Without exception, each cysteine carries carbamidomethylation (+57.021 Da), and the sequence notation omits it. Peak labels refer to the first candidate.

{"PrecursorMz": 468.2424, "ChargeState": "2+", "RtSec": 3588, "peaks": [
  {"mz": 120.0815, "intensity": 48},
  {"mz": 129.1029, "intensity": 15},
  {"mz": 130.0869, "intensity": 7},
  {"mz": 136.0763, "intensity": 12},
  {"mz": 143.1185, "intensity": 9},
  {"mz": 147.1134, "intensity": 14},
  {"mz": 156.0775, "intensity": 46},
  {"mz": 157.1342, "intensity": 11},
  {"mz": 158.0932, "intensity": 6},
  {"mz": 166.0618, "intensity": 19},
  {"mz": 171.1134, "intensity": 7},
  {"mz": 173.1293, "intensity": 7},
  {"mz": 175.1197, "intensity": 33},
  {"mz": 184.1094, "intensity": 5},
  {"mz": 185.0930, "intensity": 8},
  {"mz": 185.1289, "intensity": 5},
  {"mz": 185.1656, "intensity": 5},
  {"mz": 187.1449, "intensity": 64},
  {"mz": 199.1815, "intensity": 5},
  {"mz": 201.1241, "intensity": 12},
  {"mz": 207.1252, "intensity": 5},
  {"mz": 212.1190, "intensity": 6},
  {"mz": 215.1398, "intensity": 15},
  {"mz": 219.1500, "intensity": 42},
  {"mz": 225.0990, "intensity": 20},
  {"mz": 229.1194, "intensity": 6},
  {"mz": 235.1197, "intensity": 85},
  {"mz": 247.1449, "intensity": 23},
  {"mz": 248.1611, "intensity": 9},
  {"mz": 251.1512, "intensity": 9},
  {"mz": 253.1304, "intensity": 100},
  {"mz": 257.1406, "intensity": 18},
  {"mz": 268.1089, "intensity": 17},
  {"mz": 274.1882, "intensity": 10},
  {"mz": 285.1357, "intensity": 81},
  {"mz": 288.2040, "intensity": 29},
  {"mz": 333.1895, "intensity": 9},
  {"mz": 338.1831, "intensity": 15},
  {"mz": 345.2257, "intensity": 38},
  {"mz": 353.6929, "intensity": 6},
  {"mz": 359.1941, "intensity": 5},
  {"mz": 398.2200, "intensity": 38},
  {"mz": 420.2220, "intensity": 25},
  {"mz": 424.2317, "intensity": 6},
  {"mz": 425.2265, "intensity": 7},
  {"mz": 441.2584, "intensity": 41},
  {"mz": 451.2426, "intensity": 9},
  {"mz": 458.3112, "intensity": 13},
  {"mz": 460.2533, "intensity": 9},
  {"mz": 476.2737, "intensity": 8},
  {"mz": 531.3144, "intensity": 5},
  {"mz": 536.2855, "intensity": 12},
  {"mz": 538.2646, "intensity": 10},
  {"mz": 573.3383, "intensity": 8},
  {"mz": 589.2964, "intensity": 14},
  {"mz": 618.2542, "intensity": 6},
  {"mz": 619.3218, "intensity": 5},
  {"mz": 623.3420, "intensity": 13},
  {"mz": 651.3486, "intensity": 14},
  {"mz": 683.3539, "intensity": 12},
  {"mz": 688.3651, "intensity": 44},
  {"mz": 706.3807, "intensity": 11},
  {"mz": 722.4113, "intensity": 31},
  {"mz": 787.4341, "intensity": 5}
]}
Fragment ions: 120.0815 [imm. F] | 156.0775 [y1] | 235.1197 [y2-H2O] | 253.1304 [y2] | 257.1406 [a2] | 285.1357 [b2] | 398.2200 [b3] | 538.2646 [y5] | 651.3486 [y6] | 683.3539 [b6]
Assignment: FHLLGDPH
Match probability: 0.90
Next best: n/a
Mods: none | Formula: C44H62N12O11 | Share of listed intensity explained: 37% | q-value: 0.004 | Cleavage: one end was not made by the enzyme | Order not shown by the fragments: F1-H2, L4-D6

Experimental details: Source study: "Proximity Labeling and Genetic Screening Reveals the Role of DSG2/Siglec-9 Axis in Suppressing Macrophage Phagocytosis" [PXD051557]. Species sampled: Homo sapiens. Protease: trypsin. Precursors were fragmented using HCD; instrument: Q Exactive.